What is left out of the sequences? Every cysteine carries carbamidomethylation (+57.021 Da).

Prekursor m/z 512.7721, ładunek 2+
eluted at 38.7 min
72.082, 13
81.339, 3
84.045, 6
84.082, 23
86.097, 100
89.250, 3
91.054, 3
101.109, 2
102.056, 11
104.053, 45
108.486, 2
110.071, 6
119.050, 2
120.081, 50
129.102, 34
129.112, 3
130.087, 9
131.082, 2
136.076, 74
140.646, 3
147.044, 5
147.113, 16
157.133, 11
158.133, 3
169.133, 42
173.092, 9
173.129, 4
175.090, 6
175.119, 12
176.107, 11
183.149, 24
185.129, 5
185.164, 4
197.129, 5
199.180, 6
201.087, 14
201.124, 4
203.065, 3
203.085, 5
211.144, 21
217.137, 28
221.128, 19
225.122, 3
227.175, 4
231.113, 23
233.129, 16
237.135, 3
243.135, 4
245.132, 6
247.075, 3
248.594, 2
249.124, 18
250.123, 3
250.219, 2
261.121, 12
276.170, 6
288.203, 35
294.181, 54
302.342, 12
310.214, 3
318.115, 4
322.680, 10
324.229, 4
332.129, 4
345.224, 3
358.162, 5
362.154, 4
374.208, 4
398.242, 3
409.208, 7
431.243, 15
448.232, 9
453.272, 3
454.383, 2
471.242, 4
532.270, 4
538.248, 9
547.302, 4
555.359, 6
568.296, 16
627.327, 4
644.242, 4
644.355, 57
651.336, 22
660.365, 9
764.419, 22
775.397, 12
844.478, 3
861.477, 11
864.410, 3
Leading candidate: YPLIEDFK
Assignment confidence: 99%
Mods: none; Chemical formula: C50H73N9O14; Precursor error: +1.9 ppm; Share of listed intensity explained: 47%; Bond coverage: 7 of 7; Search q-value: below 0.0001; Neutral mass: 1023.530 Da
Annotated peaks: 147.113 -> y1, 294.181 -> y2, 409.208 -> y3, 538.248 -> y4, 651.336 -> y5, 764.419 -> y6, 861.477 -> y7, 431.243 -> y7++, 261.121 -> b2, 374.208 -> b3, 129.102 -> y1-H2O, 130.087 -> y1-NH3, 276.170 -> y2-H2O, 233.129 -> a2, 324.229 -> int(PLI), 358.162 -> int(IED), 453.272 -> int(PLIE), 471.242 -> int(LIED), 568.296 -> int(PLIED), 84.045 -> immonium E-H2O, 84.082 -> immonium K-NH3, 86.097 -> immonium L/I, 101.109 -> immonium K, 102.056 -> immonium E, 120.081 -> immonium F, 136.076 -> immonium Y
Likely co-fragmented peptide: FTMPVLCR, 2+, precursor 512.26. Ions: 175.119 -> y1, 249.124 -> b2, 448.232 -> y3, 547.302 -> y4, 644.355 -> y5, 775.397 -> y6

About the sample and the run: Biological source: Giardia duodenalis assemblage B. Conditions of this sample: strain: WBC6; material: trophozoites; genotype: wild type (untransfected); medium: modified TYI-S-33. The peptides result from digestion with trypsin. Note that the data were acquired on Q Exactive HF with HCD fragmentation.